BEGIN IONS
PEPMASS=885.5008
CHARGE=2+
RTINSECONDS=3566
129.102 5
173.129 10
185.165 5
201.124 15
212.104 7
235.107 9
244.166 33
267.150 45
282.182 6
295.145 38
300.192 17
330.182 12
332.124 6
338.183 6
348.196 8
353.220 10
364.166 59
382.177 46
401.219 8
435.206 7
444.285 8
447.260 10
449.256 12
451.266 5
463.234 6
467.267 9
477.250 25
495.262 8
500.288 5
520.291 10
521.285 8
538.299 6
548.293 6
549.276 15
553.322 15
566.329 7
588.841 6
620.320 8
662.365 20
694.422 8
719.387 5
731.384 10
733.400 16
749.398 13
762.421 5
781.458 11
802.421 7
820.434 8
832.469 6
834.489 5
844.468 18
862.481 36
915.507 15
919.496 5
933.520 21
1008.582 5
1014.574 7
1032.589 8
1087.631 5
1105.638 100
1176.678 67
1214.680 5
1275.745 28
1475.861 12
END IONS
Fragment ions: 129.102 (y1-H2O); 173.129 (internal-SL-CO); 201.124 (internal-SL); 212.104 (internal-PN); 235.107 (internal-FS); 244.166 (y2); 267.150 (a2); 282.182 (internal-SLV-H2O); 295.145 (b2); 300.192 (internal-SLV); 330.182 (internal-FSL-H2O); 338.183 (internal-LSH); 348.196 (internal-FSL); 364.166 (b3-H2O); 382.177 (b3); 444.285 (y4); 447.260 (internal-FSLV); 451.266 (internal-LSHI); 467.267 (a4); 477.250 (b4-H2O); 495.262 (b4); 549.276 (internal-PNLSH); 553.322 (y10++); 588.841 (y11++); 662.365 (internal-PNLSHI); 694.422 (y6); 762.421 (b7); 781.458 (y7); 1008.582 (y9); 1087.631 (y10-H2O); 1105.638 (y10); 1176.678 (y11); 1275.745 (y12); 1475.861 (y14)
Potential peptides:
1. FFSLVAPNLSHISLPK: 0.99
PTMs: none; Calculated monoisotopic mass: 1768.9876 Da; Mass error: -0.3 ppm; Matched intensity: 70%; Protein: Uncharacterized protein (FUG_LOCUS542114, A0A4U9F9U9); Residues whose order the peaks leave open: N8-L9, H11-I12, S13-L14, P15-K16

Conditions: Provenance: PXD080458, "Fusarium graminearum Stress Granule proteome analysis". The sample material stems from Fusarium graminearum. Experimental condition: extract: stress granule-enriched fraction. Proteolytic enzyme: trypsin. The mass spectrometer used for acquisition was Q Exactive.